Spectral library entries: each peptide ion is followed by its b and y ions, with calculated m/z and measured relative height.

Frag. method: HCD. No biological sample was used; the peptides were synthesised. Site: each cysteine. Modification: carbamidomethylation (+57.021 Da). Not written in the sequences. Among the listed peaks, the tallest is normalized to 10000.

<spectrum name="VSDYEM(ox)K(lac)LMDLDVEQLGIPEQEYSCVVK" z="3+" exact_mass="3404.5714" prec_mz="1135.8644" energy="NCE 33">
<mz>147.1128 173.1284 187.1077 246.1812 302.1347 345.2496 465.1980 471.1997 527.7417 594.2406 650.7755 707.3174 741.2760 764.8309 941.3921 1054.4762 1185.5166 1300.5436 1407.6404 1408.6777 1413.6277 1528.6545 1627.7230</mz>
<intensity>2744 851 3149 3052 2227 1082 629 690 838 1974 1088 3103 3369 953 8750 10000 4202 5239 528 2167 2080 3792 671</intensity>
<ann>"y1" "y3 2+" "b2" "y2" "b3" "y3" "b4" "b7 2+" "b8 2+" "b5" "b10 2+" "b11 2+" "b6" "b12 2+" "b7" "b8" "b9" "b10" "b23 2+" "y12" "b11" "b12" "b13"</ann>
</spectrum>

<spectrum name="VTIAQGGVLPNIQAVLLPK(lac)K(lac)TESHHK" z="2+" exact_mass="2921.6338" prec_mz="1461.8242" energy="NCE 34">
<mz>201.1234 284.1717 314.2074 385.2445 421.2306 508.2627 513.3031 627.3461 637.3052 726.4145 738.3529 839.4985 938.4690 1042.5786 1138.5851 1235.6378 1348.7219 1461.8060 1560.8744 1631.9115 1759.9701 1873.0542</mz>
<intensity>466 1087 869 1196 715 1294 419 1232 726 1120 1270 419 1270 369 529 10000 2272 2673 824 1089 503 259</intensity>
<ann>"b2" "y2" "b3" "b4" "y3" "y4" "b5" "b7" "y5" "b8" "y6" "b9" "y7" "y17 2+" "y8" "y9" "y10" "y11" "y12" "y13" "y14" "y15"</ann>
</spectrum>

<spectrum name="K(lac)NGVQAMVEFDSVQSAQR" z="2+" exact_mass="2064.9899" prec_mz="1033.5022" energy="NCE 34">
<mz>175.1190 303.1775 315.1663 372.1878 374.2146 461.2467 471.2562 589.3052 670.3519 688.3737 775.4057 890.4326 1037.5011 1166.5437 1265.6121 1396.6526 1467.6897 1595.7483 1694.8167 1751.8381</mz>
<intensity>4624 851 6147 7983 957 2610 3142 2340 938 1155 10000 2588 5825 8550 8262 5728 6792 5493 1382 1371</intensity>
<ann>"y1" "y2" "b2" "b3" "y3" "y4" "b4" "y5" "b6" "y6" "y7" "y8" "y9" "y10" "y11" "y12" "y13" "y14" "y15" "y16"</ann>
</spectrum>

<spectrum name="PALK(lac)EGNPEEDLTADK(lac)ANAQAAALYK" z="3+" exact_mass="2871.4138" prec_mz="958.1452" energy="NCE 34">
<mz>147.1128 169.0972 282.1812 310.1761 423.2602 482.2973 494.2973 565.3344 611.3399 636.3715 668.3488 668.3614 733.8541 754.3912 764.4301 782.4043 835.4672 926.9442 949.5101 1008.4996 1020.5472 1137.5422 1220.6633 1252.5692 1335.6903 1365.6532 1406.7274 1466.7009 1507.7751 1652.7650</mz>
<intensity>2634 1816 1277 4287 2355 3521 4089 2568 2510 2015 1126 1126 1163 706 1803 10000 2632 454 5439 2096 6079 1803 1880 4863 3010 861 2316 615 1260 1127</intensity>
<ann>"y1" "b2" "b3" "y2" "y3" "b4" "y4" "y5" "b5" "y6" "y12 2+" "b6" "b13 2+" "y14 2+" "y7" "b7" "y8" "b16 2+" "y9" "b9" "y10" "b10" "y11" "b11" "y12" "b12" "y13" "b13" "y14" "b15"</ann>
</spectrum>

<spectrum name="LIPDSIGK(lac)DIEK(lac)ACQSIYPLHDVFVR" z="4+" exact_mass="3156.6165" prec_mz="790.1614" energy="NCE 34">
<mz>175.1190 227.1754 258.1415 386.7086 421.2558 491.7771 520.3242 526.2871 573.3087 635.3511 673.3668 737.3961 772.4100 885.4941 982.5469 1074.0514 1145.6102 1258.6942 1345.7263 1473.7849</mz>
<intensity>3726 2480 1694 943 1207 3506 1384 586 2534 1654 643 2634 2803 616 10000 1115 5640 1078 1984 1881</intensity>
<ann>"y1" "b2" "y6 3+" "y6 2+" "y3" "y8 2+" "y4" "b5" "y9 2+" "y5" "y11 2+" "y12 2+" "y6" "y7" "y8" "y17 2+" "y9" "y10" "y11" "y12"</ann>
</spectrum>

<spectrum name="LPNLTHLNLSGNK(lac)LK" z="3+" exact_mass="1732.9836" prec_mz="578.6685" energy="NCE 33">
<mz>147.1128 211.1441 260.1969 325.1870 338.6925 395.2345 452.2560 460.3130 529.8138 539.3188 574.3559 598.3433 631.3774 648.8671 676.3777 705.4092 718.4094 737.9042 762.4307 789.4617 810.9570 831.4935 903.5047 945.5364 1058.6205 1195.6793 1296.7271 1409.8110</mz>
<intensity>1843 1393 1298 1838 1683 242 2178 1116 185 252 1103 2896 4817 2384 2339 2479 10000 269 7188 190 7085 4026 1130 6963 3198 2500 1422 219</intensity>
<ann>"y1" "b2" "y2" "b3" "b6 2+" "b7 2+" "b8 2+" "y3" "y9 2+" "b5" "y4" "y10 2+" "y5" "y11 2+" "b6" "y12 2+" "y6" "b13 2+" "y13 2+" "b7" "y14 2+" "y7" "b8" "y8" "y9" "y10" "y11" "y12"</ann>
</spectrum>

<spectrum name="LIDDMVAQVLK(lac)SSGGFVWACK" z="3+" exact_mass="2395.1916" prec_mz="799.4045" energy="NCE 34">
<mz>147.1128 227.1754 342.2024 378.1806 457.2293 588.2698 687.3382 758.3753 867.4182 886.4339 924.4396 985.5023</mz>
<intensity>4436 7119 3066 990 5181 2983 7085 2791 3848 8604 6992 10000</intensity>
<ann>"y1" "b2" "b3" "y3" "b4" "b5" "b6" "b7" "y7" "b8" "y8" "b9"</ann>
</spectrum>

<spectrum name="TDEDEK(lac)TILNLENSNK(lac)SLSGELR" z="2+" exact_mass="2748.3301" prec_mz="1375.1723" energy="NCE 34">
<mz>175.1190 217.0819 288.2030 461.1514 474.2671 561.2991 674.3832 761.4152 961.5313 1162.6062 1276.6492 1405.6918 1518.7759 1632.8187 1745.9028</mz>
<intensity>4761 2537 3127 2905 3689 5952 3176 3198 2118 4902 7852 10000 6099 8936 8213</intensity>
<ann>"y1" "b2" "y2" "b4" "y4" "y5" "y6" "y7" "y8" "y10" "y11" "y12" "y13" "y14" "y15"</ann>
</spectrum>

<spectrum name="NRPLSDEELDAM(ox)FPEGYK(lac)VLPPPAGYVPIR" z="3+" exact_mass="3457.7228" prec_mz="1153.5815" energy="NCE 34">
<mz>175.1190 271.1513 385.2558 436.7531 485.2794 533.8058 683.3471 775.4461 872.4988 941.4323 969.5516 1054.5164 1066.6044 1169.5433 1179.6885 1240.5804 1278.7568 1387.6158 1534.6842</mz>
<intensity>938 314 777 414 1610 1517 617 248 1289 309 1072 528 10000 963 2063 460 731 722 822</intensity>
<ann>"y1" "b2" "y3" "y8 2+" "y9 2+" "y10 2+" "b6" "y7" "y8" "b8" "y9" "b9" "y10" "b10" "y11" "b11" "y12" "b12" "b13"</ann>
</spectrum>

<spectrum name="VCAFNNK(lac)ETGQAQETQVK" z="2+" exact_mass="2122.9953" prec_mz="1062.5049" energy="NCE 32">
<mz>147.1128 246.1812 374.2398 475.2875 604.3301 732.3887 766.8812 803.4258 875.8887 931.4843 932.9554 988.5058 1089.5535 1218.5961 1418.7122 1532.7551 1646.7980</mz>
<intensity>3645 4768 722 9702 3843 4148 711 8506 610 1434 677 6943 10000 8677 2705 2932 2842</intensity>
<ann>"y1" "y2" "y3" "y4" "y5" "y6" "y13 2+" "y7" "b15 2+" "y8" "y16 2+" "y9" "y10" "y11" "y12" "y13" "y14"</ann>
</spectrum>

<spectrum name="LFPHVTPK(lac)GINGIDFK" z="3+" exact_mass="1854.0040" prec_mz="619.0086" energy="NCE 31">
<mz>147.1128 205.1077 261.1598 294.1812 348.1974 409.2082 495.2714 522.2922 525.2925 579.3137 580.8192 594.3398 631.3430 693.3566 695.3875 749.4066 792.4403 797.9330 806.4407 863.4622 871.4672 992.5564 1049.5779 1063.5782 1160.6310 1162.6619 1261.6787 1360.7471</mz>
<intensity>4368 589 4126 8862 8188 6084 1666 1511 2028 6484 3293 4521 1979 9092 7573 532 981 4456 2360 10000 1932 1077 2957 1098 1361 991 2275 1251</intensity>
<ann>"y1" "y3 2+" "b2" "y2" "b6 2+" "y3" "b4" "y4" "b9 2+" "y5" "y10 2+" "b5" "y11 2+" "y6" "b6" "y13 2+" "b7" "y14 2+" "y7" "y8" "y15 2+" "b8" "b9" "y9" "y10" "b10" "y11" "y12"</ann>
</spectrum>

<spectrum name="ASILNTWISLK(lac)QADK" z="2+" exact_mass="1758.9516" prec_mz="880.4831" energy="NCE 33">
<mz>147.1128 159.0764 262.1397 272.1605 333.1768 385.2445 461.2354 499.2875 600.3351 661.3515 774.4356 861.4677 899.4985 974.5517 1160.6310 1261.6787 1375.7216 1488.8057</mz>
<intensity>1427 878 1151 3669 1853 765 3489 261 1092 4761 2043 10000 155 6821 5186 3179 3687 1288</intensity>
<ann>"y1" "b2" "y2" "b3" "y3" "b4" "y4" "b5" "b6" "y5" "y6" "y7" "b8" "y8" "y9" "y10" "y11" "y12"</ann>
</spectrum>

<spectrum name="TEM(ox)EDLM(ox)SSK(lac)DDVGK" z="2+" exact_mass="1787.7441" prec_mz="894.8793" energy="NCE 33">
<mz>147.1128 204.1343 231.0975 303.2027 378.1329 418.2296 507.1755 533.2566 622.2025 733.3727 735.2866 820.4047 882.3220 907.4367 1054.4722 1167.5562 1282.5831 1411.6257 1558.6611</mz>
<intensity>1697 9009 3625 3618 2324 3633 624 3594 2334 2281 1090 3813 339 10000 5029 2352 3005 1743 494</intensity>
<ann>"y1" "y2" "b2" "y3" "b3" "y4" "b4" "y5" "b5" "y6" "b6" "y7" "b7" "y8" "y9" "y10" "y11" "y12" "y13"</ann>
</spectrum>